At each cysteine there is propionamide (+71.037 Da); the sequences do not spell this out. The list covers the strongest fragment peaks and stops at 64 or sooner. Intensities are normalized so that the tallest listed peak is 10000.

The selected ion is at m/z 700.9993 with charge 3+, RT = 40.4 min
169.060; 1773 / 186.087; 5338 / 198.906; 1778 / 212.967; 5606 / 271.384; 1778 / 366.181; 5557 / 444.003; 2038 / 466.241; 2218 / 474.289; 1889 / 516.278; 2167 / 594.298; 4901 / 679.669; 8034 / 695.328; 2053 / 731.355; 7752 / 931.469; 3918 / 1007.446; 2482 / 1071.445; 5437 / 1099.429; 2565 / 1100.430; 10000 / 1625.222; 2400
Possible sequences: {"[Acetyl]-M[Oxidation]ERPAAAGGGDVSLHNFSAR": "60%"}
Observed mass: 2099.976 Da
Peak identities: 594.298 is y5, 731.355 is y6, 366.181 is y6^2+, 931.469 is y8, 466.241 is y8^2+, 1071.445 is b11, 1007.446 is b11-CH4SO, 679.669 is precursor-CH4SO^3+, 695.328 is precursor-NH3^3+, 186.087 is int AGG

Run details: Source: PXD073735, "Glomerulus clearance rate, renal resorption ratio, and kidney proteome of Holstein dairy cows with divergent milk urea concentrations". The sample analysed here came from Bos taurus. Digested with trypsin. Instrument = Q Exactive HF.